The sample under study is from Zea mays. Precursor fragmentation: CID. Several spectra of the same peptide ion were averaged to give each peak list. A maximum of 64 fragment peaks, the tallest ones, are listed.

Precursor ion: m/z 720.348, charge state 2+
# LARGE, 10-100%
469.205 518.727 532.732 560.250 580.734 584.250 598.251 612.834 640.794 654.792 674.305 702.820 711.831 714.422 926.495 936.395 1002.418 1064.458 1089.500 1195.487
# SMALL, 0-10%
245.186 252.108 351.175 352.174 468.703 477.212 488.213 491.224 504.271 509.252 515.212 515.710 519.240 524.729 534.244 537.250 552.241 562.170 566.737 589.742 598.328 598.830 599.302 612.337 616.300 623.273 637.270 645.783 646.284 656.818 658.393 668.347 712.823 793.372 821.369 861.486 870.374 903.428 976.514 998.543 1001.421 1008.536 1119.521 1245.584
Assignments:
y2 245.186
y4 504.271
y7 903.428
y8 1089.500
y10 1245.584
b3 252.108
b4 351.175
b5 537.250
b6 674.305
b7 821.369
b8 936.395
b8 2+ 468.703
b9 1064.458
b9 2+ 532.732
b10 1195.487
b10 2+ 598.251
b11 2+ 654.792
b5-H2O 519.240
b10-NH3 2+ 589.742
b11-H2O 2+ 645.783
b11-NH3 2+ 646.284
a5 509.252
a7 793.372
parent-NH3 2+ 711.831
int(DQML) 488.213
Proposed peptide: GHGVWHFDQMLL
Reliability: confident, 99%
Modifications: none; Elemental formula: C67H94N18O16S; Monoisotopic mass: 1438.6816 Da